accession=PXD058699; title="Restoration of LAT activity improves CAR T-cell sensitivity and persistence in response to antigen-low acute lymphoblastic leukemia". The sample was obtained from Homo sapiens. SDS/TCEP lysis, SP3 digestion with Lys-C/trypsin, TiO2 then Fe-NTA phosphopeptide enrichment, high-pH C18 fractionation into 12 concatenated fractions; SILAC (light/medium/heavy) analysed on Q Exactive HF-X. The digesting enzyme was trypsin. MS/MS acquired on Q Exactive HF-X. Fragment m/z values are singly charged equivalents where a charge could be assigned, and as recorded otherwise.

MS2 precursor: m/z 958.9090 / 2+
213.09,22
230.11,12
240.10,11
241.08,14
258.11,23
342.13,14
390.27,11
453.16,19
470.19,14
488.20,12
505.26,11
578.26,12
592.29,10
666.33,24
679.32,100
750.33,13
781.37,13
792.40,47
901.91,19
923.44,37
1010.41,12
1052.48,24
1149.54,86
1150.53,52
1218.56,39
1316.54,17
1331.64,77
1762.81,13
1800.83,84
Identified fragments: {"y4": 505.26, "y5 +S": 592.29, "y6 +S": 679.32, "y7 +I": 792.40, "y8 +M": 923.44, "y9 +E": 1052.48, "y10 +P": 1149.54, "y11 +S(ph)": 1316.54, "b2 +QE": 258.11, "b4 +TE": 488.20, "y11-98": 1218.56, "y12-98": 1331.64, "y12-98(2+)": 666.33, "y14-98(2+)": 781.37, "b2-18": 240.10, "b2-17": 241.08, "b3-17": 342.13, "b4-18": 470.19, "a2": 230.11, "y10 iso1": 1150.53}
Candidate peptides:
1. QETELS(ph)PEMISSGSWR [confident, 99%]
PTMs: phosphorylation on S6
Elemental formula: C77H122N21O32PS
Precursor mass error: +0.6 ppm
Explained intensity: 76%
Bonds covered: 10 of 15
Protein: Phenylalanine--tRNA ligase alpha subunit (FARSA, Q9Y285)
Protein positions: 188-203
Precursor neutral mass: 1915.803 Da
Order taken from the database: Q1-E2, T3-E4, G13-R16